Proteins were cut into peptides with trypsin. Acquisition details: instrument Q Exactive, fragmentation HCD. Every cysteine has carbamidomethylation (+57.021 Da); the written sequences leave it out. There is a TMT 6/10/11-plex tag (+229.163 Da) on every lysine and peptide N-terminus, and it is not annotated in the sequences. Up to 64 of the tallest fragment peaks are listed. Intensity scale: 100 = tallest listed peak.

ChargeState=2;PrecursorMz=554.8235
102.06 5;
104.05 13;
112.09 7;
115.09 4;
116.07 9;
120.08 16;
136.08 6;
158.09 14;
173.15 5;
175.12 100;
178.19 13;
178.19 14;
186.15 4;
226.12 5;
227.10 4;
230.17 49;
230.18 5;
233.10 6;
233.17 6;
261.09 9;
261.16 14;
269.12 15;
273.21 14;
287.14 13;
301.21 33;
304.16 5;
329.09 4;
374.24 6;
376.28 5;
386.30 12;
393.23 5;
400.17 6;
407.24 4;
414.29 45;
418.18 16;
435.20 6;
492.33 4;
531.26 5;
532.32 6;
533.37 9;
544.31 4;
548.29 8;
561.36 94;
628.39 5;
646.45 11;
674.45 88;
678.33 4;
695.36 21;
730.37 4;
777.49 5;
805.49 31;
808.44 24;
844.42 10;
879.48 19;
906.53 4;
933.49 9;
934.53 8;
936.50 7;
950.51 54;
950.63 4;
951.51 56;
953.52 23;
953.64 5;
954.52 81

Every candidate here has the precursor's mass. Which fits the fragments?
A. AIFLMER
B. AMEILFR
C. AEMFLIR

AIFLMER (A).

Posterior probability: 0.99
Assigned peaks: immonium E (102.06), immonium M (104.05), immonium R-NH3 (112.09), immonium F (120.08), y1-NH3 (158.09), y1 (175.12), intact tag (230.17), internal-ME-CO (233.10), internal-IF-CO (233.17), internal-ME (261.09), internal-IF (261.16), a1 (273.21), y2-NH3 (287.14), b1 (301.21), y2 (304.16), internal-IFL (374.24), a2 (386.30), b2 (414.29), y3-NH3 (418.18), y3 (435.20), y4-NH3 (531.26), a3 (533.37), y4 (548.29), b3 (561.36), a4 (646.45), b4 (674.45), y5-NH3 (678.33), y5 (695.36), a5 (777.49), b5 (805.49), y6 (808.44), a6 (906.53), b6 (934.53)